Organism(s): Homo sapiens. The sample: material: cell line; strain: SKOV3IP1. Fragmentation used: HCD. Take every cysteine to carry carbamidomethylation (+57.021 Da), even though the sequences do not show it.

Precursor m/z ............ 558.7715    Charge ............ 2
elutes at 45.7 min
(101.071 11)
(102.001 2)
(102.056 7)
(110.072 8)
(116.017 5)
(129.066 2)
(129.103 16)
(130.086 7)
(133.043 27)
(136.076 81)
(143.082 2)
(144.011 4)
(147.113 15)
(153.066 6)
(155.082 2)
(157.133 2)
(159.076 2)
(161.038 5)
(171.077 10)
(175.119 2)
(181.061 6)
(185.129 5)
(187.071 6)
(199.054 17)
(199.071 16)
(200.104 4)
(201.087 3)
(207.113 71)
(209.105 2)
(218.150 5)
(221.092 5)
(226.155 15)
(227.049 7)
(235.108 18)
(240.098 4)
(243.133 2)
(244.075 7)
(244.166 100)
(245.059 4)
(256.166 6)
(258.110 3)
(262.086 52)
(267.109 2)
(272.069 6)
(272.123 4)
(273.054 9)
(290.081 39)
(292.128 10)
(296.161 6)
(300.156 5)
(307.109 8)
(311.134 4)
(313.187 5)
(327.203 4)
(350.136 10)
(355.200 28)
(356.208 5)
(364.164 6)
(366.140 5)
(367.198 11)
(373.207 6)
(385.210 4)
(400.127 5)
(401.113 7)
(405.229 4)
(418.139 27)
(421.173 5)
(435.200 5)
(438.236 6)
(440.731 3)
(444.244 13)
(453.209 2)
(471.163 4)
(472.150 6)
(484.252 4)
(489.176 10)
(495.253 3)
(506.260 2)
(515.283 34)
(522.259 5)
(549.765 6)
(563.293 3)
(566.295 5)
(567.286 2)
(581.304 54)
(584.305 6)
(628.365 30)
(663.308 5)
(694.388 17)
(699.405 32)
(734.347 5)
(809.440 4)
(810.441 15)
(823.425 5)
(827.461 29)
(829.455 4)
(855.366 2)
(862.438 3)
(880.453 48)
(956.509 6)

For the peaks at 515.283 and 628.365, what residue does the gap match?
Spacing 113.082 -> leucine or isoleucine (L/I), residue mass 113.084.

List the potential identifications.
CEQALAAEPK (prob. 99%)

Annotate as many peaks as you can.
y1 (147.113); y2 (244.166); y3 (373.207); y4 (444.244); y5 (515.283); y6 (628.365); y7 (699.405); y8 (827.461); y9 (956.509); b2 (290.081); b3 (418.139); b4 (489.176); y1-H2O (129.103); y1-NH3 (130.086); y2-H2O (226.155); y3-H2O (355.200); y8-NH3 (810.441); y8-H2O++ (405.229); b2-H2O (272.069); b3-H2O (400.127); b3-NH3 (401.113); b4-H2O (471.163); b4-NH3 (472.150); b8-H2O (855.366); a1 (133.043); a2 (262.086); prec-H2O++ (549.765); internal AA (143.082); internal AL-CO (157.133); internal AL (185.129); internal QA (200.104); internal AE (201.087); internal EQ-H2O (240.098); internal ALA (256.166); internal EQ (258.110); internal AAE (272.123); internal QAL (313.187); internal ALAA (327.203); internal LAAE (385.210); imm. Q (101.071); imm. E (102.056)

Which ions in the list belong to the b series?
b2, b3 and b4.

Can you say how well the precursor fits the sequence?
By calculation the m/z is 558.7713, which means an error of +0.3 ppm.

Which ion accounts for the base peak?
mz=244.166; ion=y2; description=the last 2 residues (PK), charge 1+

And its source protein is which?
Elongation factor 1-gamma (EEF1G, P26641), residues 266 to 275.